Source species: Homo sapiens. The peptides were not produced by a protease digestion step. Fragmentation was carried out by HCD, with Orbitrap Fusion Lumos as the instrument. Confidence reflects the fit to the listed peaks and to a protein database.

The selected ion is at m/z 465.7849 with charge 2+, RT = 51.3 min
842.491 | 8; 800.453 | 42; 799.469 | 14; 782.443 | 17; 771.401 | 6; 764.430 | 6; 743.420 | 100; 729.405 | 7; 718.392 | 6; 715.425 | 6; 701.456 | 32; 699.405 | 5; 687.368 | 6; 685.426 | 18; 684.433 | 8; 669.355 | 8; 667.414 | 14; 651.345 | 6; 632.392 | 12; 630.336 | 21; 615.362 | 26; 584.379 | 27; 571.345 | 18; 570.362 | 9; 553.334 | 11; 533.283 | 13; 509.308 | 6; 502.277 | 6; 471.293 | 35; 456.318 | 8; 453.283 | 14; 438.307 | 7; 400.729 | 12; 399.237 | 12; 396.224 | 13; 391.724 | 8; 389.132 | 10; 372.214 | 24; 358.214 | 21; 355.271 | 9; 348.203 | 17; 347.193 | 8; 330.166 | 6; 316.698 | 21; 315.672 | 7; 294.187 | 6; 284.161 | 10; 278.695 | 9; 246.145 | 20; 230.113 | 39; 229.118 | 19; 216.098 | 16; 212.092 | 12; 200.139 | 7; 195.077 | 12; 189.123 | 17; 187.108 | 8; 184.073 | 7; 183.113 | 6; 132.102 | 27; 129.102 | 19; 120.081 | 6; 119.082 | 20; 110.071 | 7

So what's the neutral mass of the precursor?
First m/z − 1.00728, then × 2: 929.555 Da.

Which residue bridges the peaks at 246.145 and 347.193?
Observed difference: 101.048. Matching residue: threonine (T). Residue mass: 101.048.

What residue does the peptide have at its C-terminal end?
Leucine or isoleucine (L/I).

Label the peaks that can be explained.
| m/z | ion |
|---|---|
| 132.102 | y1 |
| 229.118 | y2-NH3 |
| 230.113 | b2 |
| 246.145 | y2 |
| 330.166 | y3-NH3 |
| 347.193 | y3 |
| 355.271 | int(KLI) |
| 391.724 | b7-NH3 2+ |
| 453.283 | b4-H2O |
| 456.318 | int(KLIT) |
| 471.293 | b4 |
| 584.379 | b5 |
| 667.414 | b6-H2O |
| 684.433 | y6-NH3 |
| 685.426 | b6 |
| 701.456 | y6 |
| 782.443 | b7-NH3 |
| 799.469 | b7 |

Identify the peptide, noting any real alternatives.
TQKLITNI
ID confidence: 99%

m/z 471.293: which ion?
The m/z 471.293 peak is b4, meaning the first 4 residues (TQKL), charge 1+.